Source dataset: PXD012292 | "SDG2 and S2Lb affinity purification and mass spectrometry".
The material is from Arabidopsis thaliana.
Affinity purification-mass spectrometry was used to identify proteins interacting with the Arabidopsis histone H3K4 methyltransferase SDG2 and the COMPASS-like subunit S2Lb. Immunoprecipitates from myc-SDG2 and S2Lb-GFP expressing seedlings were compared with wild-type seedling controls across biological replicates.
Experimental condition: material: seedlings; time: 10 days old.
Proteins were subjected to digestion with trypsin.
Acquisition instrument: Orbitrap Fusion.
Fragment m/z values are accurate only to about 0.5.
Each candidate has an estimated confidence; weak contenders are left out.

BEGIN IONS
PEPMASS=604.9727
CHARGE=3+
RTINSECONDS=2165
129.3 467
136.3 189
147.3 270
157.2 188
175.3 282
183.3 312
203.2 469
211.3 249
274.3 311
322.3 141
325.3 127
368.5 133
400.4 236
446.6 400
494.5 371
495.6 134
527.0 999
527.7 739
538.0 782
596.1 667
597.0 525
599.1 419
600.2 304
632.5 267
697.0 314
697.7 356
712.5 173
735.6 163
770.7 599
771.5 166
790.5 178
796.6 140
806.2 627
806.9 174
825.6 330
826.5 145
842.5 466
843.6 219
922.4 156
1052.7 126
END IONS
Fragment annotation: 147.3 (y1 +K), 494.5 (y4 +PSY), 735.6 (y6 +KL), 368.5 (y6++), 446.6 (y8++ +GV), 632.5 (y11++ +EKD), 697.0 (y12++ +E), 770.7 (y13++ +F), 806.2 (y14++ +A), 538.0 (y14+++), 203.2 (b2 +SD), 274.3 (b3 +A), 211.3 (b4++ +F), 922.4 (b8), 129.3 (y1-H2O), 790.5 (b7-NH3), 175.3 (a2), 599.1 (parent-H2O+++), 136.3 (imm Y), 495.6 (y4 isotope)
Best match: SDAFEEKDGVKLPSYK (secure, 99%)
Modified residues: none; Molecular formula: C81H125N19O28; Calculated mass: 1811.8941 Da; Intensity explained: 51%; Bond coverage: 8 of 15; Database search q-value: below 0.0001; Neutral mass: 1811.896 Da; Order taken from the database: S1-D2, E6-D8, G9-V10, K11-L12, P13-Y15